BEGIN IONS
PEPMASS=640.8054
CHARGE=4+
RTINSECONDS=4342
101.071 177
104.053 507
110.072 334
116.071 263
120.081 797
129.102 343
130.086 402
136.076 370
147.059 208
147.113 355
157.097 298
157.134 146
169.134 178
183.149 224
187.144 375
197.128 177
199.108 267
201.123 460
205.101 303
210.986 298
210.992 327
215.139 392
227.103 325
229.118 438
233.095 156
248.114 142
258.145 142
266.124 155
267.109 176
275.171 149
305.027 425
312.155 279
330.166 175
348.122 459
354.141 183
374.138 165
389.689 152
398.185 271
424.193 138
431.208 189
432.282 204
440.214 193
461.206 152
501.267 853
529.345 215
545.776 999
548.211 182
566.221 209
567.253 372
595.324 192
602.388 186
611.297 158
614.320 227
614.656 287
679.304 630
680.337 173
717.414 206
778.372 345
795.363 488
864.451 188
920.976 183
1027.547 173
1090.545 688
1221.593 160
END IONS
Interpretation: EHSPDLVTMDITMPEM(ox)DGITALK, confident
Mods: oxidation on M16
Chemical formula: C108H178N26O39S3
Calculated monoisotopic mass: 2559.1907 Da
Intensity explained: 43%
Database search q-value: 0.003
Protein: Chemotaxis protein CheY (cheY, P24072)
Protein positions: 45-67
Stretches of unproven order: E1-H2, P4-D5, M9-T12, P14-E15, G18-I19, T20-L22
Annotation:
* 104.053 = imm. M
* 110.072 = imm. H
* 129.102 = y1-H2O+
* 130.086 = y1-NH3+
* 147.113 = y1+
* 267.109 = b2+
* 312.155 = int DIT-H2O
* 330.166 = int DIT
* 348.122 = int TMD
* 354.141 = b3+
* 374.138 = int PEM(ox)
* 389.689 = b7++
* 431.208 = b8-H2O++
* 432.282 = y4+
* 440.214 = b8++
* 461.206 = int TMDI
* 545.776 = y10++
* 548.211 = b5-H2O+
* 566.221 = b5+
* 602.388 = y6+
* 611.297 = y11++
* 679.304 = b6+
* 717.414 = y7+
* 778.372 = b7+
* 864.451 = y8+
* 1090.545 = y10+
* 1221.593 = y11+

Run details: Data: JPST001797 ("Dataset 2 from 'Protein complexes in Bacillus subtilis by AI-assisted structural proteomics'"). Source species: Bacillus subtilis subsp. subtilis str. 168. Sample details: strain: 168; material: cell debris (insoluble fraction); treatment: in-cell crosslinking with DSSO; fraction: SCX 3, SEC 7. Digest: trypsin. What were the spectra measured on? Q Exactive HF.